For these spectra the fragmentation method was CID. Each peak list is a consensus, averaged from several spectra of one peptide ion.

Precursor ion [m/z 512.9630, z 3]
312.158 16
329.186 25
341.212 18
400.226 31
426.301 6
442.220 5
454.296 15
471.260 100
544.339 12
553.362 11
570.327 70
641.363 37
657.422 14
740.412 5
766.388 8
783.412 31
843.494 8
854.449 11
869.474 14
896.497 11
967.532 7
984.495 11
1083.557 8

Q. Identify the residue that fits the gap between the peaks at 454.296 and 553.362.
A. The spacing of 99.066 matches valine (V), whose residue mass is 99.068.

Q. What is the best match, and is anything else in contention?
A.
1. LLNLVDDLAVAAPGR (99%)

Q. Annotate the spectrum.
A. y3-NH3 = 312.158, y3 = 329.186, b3 = 341.212, y4 = 400.226, a4 = 426.301, internal NLVD = 442.220, b4 = 454.296, y5 = 471.260, b5 = 553.362, y6 = 570.327, y7 = 641.363, b7-NH3 = 766.388, b7 = 783.412, y9 = 869.474, b8 = 896.497, b9 = 967.532, y10 = 984.495, y11 = 1083.557

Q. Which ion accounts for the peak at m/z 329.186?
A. The peak at m/z 329.186 is y3: the last 3 residues (PGR), charge 1+.

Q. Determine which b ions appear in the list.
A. b3, b4, b5, b7, b8 and b9.

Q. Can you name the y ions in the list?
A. y3, y4, y5, y6, y7, y9, y10 and y11.

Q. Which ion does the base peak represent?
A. At m/z 471.260 the ion is y5, which denotes the last 5 residues (AAPGR), charge 1+.